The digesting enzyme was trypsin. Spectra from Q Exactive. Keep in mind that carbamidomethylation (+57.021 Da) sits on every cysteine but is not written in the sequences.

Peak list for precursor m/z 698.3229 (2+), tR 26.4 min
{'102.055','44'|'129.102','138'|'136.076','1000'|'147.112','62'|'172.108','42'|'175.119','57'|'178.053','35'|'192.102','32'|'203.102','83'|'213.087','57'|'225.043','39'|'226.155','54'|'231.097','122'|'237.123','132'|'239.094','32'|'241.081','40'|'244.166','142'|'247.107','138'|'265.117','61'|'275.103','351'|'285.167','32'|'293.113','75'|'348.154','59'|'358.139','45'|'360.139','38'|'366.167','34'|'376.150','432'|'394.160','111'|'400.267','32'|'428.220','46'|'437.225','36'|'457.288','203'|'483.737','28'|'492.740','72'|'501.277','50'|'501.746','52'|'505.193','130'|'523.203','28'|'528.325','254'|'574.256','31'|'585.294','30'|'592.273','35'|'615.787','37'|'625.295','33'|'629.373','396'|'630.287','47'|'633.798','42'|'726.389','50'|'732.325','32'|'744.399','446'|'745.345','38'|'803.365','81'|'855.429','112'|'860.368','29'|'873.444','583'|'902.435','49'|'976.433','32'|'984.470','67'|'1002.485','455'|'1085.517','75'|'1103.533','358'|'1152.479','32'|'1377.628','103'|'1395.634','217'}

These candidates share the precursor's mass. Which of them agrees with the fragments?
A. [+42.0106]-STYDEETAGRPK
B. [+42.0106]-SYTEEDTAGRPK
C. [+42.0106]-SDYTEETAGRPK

(B)
Matches (b and y ions) = 12 for A, 17 for B and 8 for C.

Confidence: confident
Assignments: 136.076 [imm Y], 873.444 [y8], 1002.485 [y9], 744.399 [y7], 376.150 [b3-H2O], 629.373 [y6], 1103.533 [y10], 275.103 [b2-H2O], 528.325 [y5], 1395.634 [precursor], 457.288 [y4], 244.166 [y2], 129.102 [y1-H2O], 505.193 [b4-H2O], 231.097 [internal TE], 855.429 [y8-H2O], 394.160 [b3], 203.102 [internal TE-CO], 293.113 [b2], 1085.517 [y10-H2O], 492.740 [y9-H2O++], 984.470 [y9-H2O], 147.112 [y1], 265.117 [a2], 213.087 [internal TE-H2O], 226.155 [y2-H2O], 501.746 [y9++], 726.389 [y7-H2O], 428.220 [y8-H2O++], 102.055 [a1], 633.798 [y11++], 360.139 [internal TEE], 437.225 [y8++], 366.167 [a3], 400.267 [y3], 1152.479 [b10], 285.167 [internal AGR], 523.203 [b4]